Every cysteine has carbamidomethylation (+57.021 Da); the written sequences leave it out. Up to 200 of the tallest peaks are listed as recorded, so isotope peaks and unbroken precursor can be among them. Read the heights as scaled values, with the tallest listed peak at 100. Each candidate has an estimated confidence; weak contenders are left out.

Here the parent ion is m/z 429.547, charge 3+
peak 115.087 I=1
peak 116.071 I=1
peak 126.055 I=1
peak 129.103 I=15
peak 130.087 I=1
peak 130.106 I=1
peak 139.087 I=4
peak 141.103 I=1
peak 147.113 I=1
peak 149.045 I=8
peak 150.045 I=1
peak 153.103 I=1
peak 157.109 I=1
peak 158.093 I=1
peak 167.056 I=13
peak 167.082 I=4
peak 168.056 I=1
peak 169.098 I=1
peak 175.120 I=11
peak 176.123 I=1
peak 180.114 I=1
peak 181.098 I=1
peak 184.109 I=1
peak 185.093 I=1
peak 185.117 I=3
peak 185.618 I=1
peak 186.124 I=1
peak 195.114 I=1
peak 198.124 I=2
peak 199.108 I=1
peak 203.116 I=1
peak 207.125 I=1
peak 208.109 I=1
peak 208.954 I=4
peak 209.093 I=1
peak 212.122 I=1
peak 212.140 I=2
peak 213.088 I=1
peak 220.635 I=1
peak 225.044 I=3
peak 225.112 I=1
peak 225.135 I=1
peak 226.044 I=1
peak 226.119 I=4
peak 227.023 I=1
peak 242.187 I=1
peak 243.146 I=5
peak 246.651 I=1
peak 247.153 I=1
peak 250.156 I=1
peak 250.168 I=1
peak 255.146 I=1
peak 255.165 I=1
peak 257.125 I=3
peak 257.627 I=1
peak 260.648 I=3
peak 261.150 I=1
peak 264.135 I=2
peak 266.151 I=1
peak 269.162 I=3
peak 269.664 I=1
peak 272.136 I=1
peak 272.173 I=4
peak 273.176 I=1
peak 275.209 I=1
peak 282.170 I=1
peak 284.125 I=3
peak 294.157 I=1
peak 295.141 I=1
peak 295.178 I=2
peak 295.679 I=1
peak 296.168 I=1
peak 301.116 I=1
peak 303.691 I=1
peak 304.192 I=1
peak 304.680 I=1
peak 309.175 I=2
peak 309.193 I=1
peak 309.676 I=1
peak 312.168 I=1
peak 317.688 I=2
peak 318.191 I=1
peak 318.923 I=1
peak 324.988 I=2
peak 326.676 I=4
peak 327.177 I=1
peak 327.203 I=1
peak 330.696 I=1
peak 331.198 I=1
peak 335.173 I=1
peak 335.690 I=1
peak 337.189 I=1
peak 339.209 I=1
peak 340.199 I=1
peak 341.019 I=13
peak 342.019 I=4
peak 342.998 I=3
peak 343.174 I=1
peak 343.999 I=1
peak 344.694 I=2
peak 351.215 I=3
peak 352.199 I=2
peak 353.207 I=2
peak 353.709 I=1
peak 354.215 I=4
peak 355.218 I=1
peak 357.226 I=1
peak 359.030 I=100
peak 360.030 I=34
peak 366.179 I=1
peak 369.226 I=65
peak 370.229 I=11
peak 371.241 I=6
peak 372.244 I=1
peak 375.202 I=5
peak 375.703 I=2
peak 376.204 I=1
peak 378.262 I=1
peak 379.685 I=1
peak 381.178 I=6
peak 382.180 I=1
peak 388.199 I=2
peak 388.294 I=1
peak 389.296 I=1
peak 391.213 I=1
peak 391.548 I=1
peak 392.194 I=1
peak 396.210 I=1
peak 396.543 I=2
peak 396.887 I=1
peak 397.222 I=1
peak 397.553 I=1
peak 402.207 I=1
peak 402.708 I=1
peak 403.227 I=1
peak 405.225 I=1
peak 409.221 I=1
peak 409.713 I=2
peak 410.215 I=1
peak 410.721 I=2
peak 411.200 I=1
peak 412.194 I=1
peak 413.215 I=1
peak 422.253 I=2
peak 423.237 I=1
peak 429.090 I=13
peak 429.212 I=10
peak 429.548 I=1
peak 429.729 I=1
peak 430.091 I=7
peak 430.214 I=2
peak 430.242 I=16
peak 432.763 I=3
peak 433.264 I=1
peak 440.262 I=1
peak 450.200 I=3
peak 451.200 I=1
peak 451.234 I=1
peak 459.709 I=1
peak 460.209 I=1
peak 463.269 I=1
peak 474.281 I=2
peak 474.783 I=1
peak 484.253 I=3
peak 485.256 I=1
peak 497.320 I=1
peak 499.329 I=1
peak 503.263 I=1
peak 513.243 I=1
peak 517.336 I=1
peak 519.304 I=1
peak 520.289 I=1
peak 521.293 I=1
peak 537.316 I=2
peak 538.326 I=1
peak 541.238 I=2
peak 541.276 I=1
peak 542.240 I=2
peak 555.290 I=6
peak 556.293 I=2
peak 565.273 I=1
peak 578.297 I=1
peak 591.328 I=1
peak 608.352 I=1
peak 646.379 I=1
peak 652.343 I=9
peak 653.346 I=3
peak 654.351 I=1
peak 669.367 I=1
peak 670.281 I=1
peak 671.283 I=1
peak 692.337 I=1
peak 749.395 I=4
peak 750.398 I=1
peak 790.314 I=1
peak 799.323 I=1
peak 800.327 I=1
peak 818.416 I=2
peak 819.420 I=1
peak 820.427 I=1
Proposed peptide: KNKS[Phospho]PPADPPR
Assignment confidence: 0.99
PTMs: phosphorylation on S4
Formula: C52H88N17O19P
Monoisotopic mass: 1285.6180 Da
Backbone bonds with an ion: 9 of 10
Precursor neutral mass: 1285.619 Da
Fragment ions:
141.103: internal PA-CO
157.109: y1-H2O+
158.093: y1-NH3+
169.098: internal PA
175.120: y1+
176.123: y1+ M+1
185.093: internal DP-CO
185.117: y3++
185.618: y3++ M+1
186.124: b3++
195.114: internal PP
213.088: internal DP
220.635: b4-H3PO4++
225.135: b2-H2O+
226.119: b2-NH3+
243.146: b2+
255.146: y2-NH3+
266.151: internal PPA
269.162: b5-H3PO4++
269.664: b5-H3PO4++ M+1
272.173: y2+
273.176: y2+ M+1
284.125: internal PAD
317.688: b6-H3PO4++
318.191: b6-H3PO4++ M+1
326.676: y6++
327.177: y6++ M+1
351.215: y3-H2O+
352.199: y3-NH3+
353.207: b7-H3PO4++
353.709: b7-H3PO4++ M+1
354.215: b3-NH3+
355.218: b3-NH3+ M+1
369.226: y3+
370.229: y3+ M+1
371.241: b3+
372.244: b3+ M+1
375.202: y7++
375.703: y7++ M+1
376.204: y7++ M+2
381.178: internal PPAD
382.180: internal PPAD M+1
396.887: prec-H3PO4+++
397.222: prec-H3PO4+++ M+1
397.553: prec-H3PO4+++ M+2
409.713: y8-H3PO4++
410.215: y8-H3PO4++ M+1
410.721: b8-H3PO4++
429.548: prec+++
440.262: b4-H3PO4+
459.709: b8++
460.209: b8++ M+1
484.253: y4+
485.256: y4+ M+1
537.316: b5-H3PO4+
538.326: b5-H3PO4+ M+1
555.290: y5+
556.293: y5+ M+1
652.343: y6+
653.346: y6+ M+1
654.351: y6+ M+2
749.395: y7+
750.398: y7+ M+1
818.416: y8-H3PO4+
819.420: y8-H3PO4+ M+1
820.427: y8-H3PO4+ M+2

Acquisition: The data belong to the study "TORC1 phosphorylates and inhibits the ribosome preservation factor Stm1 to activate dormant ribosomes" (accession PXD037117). The study covers Saccharomyces cerevisiae and Homo sapiens. Sample conditions: extract: phosphopeptides (Fe(III)-IMAC enrichment). Instrument used: Orbitrap Fusion Lumos.